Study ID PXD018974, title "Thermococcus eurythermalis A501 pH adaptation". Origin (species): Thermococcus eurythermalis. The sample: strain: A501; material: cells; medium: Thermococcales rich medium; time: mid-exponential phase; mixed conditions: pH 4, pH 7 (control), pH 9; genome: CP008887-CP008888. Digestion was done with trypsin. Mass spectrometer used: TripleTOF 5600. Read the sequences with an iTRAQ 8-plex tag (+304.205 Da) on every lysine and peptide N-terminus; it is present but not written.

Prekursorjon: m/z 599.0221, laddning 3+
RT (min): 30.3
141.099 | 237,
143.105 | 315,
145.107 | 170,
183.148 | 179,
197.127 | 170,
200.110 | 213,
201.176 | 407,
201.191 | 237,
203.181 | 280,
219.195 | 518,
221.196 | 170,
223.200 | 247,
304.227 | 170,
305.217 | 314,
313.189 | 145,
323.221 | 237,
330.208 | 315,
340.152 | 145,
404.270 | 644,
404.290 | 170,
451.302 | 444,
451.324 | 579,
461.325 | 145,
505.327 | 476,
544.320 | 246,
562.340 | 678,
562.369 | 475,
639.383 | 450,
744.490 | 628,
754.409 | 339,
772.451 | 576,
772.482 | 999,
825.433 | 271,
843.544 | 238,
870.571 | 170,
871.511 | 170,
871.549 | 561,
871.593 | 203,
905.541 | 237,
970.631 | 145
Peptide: VTGPLVVADGMK
Match confidence: 0.99
PTMs: only the fixed ones
Precursor error: -5.0 ppm
Bonds covered: 9 of 11
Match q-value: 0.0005
Protein: A-type ATP synthase subunit A (atpA, A0A097QSG0)
Taxon: Thermococcus eurythermalis
Residues whose order the peaks leave open: P4-L5, G10-M11
Marked peaks:
| m/z | ion |
|---|---|
| 451.32 | y1 |
| 639.38 | y3 |
| 754.41 | y4 |
| 825.43 | y5 |
| 404.29 | b1 |
| 505.33 | b2 |
| 562.34 | b3 |
| 772.48 | b5 |
| 871.55 | b6 |
| 970.63 | b7 |
| 544.32 | b3-H2O |
| 744.49 | a5 |
| 305.22 | whole tag |